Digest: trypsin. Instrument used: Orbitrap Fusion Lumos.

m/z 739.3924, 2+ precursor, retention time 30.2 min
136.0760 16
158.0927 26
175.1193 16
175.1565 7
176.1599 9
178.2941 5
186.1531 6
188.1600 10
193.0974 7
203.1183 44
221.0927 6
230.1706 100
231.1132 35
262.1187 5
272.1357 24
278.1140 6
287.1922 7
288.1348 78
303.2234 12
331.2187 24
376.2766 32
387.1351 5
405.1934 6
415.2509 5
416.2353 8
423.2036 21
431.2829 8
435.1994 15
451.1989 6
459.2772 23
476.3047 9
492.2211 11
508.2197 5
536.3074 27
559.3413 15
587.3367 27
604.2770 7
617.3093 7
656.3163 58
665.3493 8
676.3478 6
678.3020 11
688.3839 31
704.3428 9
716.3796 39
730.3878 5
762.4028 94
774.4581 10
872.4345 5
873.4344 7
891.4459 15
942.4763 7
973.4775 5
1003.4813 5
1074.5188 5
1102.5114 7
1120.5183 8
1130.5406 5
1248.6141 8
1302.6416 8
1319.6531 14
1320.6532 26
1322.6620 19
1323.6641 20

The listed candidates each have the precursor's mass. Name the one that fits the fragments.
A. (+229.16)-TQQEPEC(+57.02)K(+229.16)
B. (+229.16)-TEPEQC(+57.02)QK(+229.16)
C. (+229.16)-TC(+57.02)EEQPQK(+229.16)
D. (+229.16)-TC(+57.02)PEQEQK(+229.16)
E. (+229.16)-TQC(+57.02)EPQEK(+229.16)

Answer A: (+229.16)-TQQEPEC(+57.02)K(+229.16). The b and y ions that match come to 11 for A, 3 for B, 3 for C, 3 for D and 5 for E.

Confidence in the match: very high
Fragment ions:
mz,ion
230.1706,whole tag
762.4028,y4
716.3796,b4
376.2766,y1
688.3839,a4
587.3367,b3
536.3074,y2
331.2187,b1
459.2772,b2
891.4459,y5
559.3413,a3
303.2234,a1
431.2829,a2
665.3493,y3
942.4763,b6
873.4344,y5-H2O
1102.5114,b7
730.3878,prec-H2O²⁺
387.1351,int(PEC(+57.02))
1130.5406,y7-NH3